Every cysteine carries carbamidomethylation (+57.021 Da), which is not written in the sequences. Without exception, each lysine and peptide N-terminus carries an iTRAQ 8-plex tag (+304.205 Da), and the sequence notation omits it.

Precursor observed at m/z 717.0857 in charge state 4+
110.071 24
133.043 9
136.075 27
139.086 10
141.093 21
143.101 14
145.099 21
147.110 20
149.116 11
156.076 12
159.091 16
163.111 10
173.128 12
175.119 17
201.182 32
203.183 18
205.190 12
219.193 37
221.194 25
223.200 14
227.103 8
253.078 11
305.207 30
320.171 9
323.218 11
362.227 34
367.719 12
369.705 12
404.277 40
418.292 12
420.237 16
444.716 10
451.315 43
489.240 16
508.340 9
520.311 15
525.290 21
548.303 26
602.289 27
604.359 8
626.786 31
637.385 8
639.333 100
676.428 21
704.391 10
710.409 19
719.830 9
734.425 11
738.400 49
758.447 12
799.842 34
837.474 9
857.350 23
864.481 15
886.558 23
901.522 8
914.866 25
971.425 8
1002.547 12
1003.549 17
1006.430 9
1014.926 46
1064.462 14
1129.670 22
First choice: GYNVVSLDDCWPEHERDEQGR
Probability correct: 0.99
Next best: -
Mods: only the fixed ones | Molecular formula: C114[13C]7H181N36[15N]O42S | Calculated mass: 2864.3091 Da | Mass error: +1.6 ppm | Explained intensity: 39% | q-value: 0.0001 | Protein match: Alpha-galactosidase (C7M84_008819, A0A3R7M4M2) | Location: 182-202 | Taxon: Penaeus vannamei | Observed mass: 2864.314 Da | Order not fixed by the main ion series: G1-Y2, P12-D17, E18-G20
Fragment ions:
* 175.119 = y1+
* 489.240 = y4+
* 626.786 = y10++
* 719.830 = y11++
* 799.842 = y12++
* 857.350 = y13++
* 914.866 = y14++
* 971.425 = y15++
* 1014.926 = y16++
* 1064.462 = y17++
* 525.290 = b2+
* 639.333 = b3+
* 738.400 = b4+
* 837.474 = b5+
* 710.409 = a4+
* 110.071 = Imm-H
* 133.043 = Imm-C(cam)
* 136.075 = Imm-Y
* 159.091 = Imm-W

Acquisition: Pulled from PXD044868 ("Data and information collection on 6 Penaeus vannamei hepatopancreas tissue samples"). The sample originates from Penaeus vannamei. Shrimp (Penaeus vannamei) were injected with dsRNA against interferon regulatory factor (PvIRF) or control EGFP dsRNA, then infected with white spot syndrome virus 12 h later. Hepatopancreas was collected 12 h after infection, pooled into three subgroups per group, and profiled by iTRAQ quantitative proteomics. Recorded for this sample: material: hepatopancreas; treatment: white spot syndrome virus infection; time: 12 h post infection. Enzyme: trypsin. Recorded on Q Exactive HF.